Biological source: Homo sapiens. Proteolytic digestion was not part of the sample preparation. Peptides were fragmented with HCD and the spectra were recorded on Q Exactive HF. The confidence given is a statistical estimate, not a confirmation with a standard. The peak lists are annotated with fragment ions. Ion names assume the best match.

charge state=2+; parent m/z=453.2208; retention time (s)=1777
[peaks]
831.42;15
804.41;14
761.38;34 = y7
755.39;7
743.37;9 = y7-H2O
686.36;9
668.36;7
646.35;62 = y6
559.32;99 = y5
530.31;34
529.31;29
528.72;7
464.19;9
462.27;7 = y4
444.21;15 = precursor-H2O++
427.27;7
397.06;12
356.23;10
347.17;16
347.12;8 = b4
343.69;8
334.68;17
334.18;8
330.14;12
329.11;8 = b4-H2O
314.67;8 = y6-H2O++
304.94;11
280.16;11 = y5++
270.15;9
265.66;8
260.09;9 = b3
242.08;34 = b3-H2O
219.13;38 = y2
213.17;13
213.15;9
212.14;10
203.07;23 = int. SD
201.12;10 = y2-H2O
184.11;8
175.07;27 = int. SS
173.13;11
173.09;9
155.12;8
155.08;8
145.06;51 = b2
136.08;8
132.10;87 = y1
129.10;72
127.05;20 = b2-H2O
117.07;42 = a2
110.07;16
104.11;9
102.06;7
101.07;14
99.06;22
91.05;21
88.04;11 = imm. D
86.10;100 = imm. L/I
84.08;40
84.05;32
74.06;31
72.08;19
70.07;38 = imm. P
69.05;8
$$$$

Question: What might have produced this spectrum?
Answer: GSDSPRSSL, 99%

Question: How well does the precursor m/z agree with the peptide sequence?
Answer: We calculate m/z 453.2198, so the error is +2.2 ppm.

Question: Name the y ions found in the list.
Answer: y1, y2, y4, y5, y6 and y7.

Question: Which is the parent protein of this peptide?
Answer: Forkhead box protein J3 (FOXJ3, Q9UPW0), residues 220 to 228.

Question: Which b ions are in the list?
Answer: b2, b3 and b4.